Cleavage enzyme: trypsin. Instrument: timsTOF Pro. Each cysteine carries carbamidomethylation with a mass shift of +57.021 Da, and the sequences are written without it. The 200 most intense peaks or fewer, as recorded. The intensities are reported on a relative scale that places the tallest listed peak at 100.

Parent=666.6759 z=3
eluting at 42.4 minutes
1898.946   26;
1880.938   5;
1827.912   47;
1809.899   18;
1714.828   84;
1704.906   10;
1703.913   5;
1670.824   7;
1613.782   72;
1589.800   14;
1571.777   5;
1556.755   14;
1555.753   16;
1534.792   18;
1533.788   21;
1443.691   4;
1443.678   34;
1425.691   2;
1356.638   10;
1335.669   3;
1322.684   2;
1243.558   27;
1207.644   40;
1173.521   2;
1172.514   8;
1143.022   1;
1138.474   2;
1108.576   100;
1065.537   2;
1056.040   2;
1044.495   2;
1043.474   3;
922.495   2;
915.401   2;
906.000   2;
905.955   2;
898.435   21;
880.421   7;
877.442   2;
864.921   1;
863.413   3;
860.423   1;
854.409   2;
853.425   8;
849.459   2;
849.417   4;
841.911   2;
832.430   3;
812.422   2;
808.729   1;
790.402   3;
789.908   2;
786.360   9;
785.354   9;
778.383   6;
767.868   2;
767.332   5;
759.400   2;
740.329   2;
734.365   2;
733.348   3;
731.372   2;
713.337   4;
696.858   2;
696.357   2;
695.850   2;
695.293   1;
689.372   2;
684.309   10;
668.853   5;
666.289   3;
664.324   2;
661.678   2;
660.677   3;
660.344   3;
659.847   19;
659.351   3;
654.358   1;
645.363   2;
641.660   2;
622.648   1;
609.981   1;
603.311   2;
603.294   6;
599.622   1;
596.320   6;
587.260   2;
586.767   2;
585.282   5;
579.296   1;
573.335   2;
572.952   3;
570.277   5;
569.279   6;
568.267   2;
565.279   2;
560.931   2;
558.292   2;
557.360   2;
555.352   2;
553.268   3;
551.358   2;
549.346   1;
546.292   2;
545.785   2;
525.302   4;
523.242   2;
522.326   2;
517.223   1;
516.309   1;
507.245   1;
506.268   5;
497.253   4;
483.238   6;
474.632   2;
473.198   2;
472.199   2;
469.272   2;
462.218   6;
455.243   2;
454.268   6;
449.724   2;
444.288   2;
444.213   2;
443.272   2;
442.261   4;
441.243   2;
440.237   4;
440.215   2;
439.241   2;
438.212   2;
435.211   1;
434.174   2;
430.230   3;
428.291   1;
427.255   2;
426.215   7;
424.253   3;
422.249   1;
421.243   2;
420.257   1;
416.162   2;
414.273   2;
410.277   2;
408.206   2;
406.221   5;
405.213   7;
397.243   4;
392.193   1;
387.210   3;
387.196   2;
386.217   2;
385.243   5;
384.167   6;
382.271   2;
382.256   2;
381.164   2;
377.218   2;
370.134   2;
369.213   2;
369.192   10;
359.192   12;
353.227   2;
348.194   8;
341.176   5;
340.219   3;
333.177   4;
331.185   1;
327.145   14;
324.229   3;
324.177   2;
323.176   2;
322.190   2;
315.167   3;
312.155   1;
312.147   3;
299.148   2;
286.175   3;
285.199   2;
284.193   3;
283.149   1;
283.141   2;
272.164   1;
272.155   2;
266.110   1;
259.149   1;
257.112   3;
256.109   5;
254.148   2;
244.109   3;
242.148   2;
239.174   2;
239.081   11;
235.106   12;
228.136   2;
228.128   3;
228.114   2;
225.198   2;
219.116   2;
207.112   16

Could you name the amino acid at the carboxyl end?
K, lysine.

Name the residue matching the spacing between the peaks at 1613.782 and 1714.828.
gap=101.046; residue=threonine (T); residue mass=101.048

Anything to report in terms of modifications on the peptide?
Negative.

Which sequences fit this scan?
VALTGLSIAEYFRDEEGK
Estimated probability: 0.99

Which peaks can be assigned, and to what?
284.19 [b3], 286.18 [int ALT], 315.17 [y3-H2O], 333.18 [y3], 359.19 [int TGLS], 385.24 [b4], 414.27 [a5], 424.25 [b5-H2O], 442.26 [b5], 444.21 [y4-H2O], 462.22 [y4], 555.35 [b6], 586.77 [y9++], 713.34 [y12-H2O++], 733.35 [y6], 880.42 [y7], 905.96 [y16-NH3++], 1043.47 [y8], 1172.51 [y9], 1173.52 [y9 13C], 1243.56 [y10], 1356.64 [y11], 1443.68 [y12], 1613.78 [y14], 1714.83 [y15], 1809.90 [y16-H2O], 1827.91 [y16], 1880.94 [y17-H2O], 1898.95 [y17]

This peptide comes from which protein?
ATP synthase subunit beta (atpD, Q9A2V9), residues 294 to 311.

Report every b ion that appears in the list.
b3, b4, b5 and b6.

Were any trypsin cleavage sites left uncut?
The count is 1, after R13.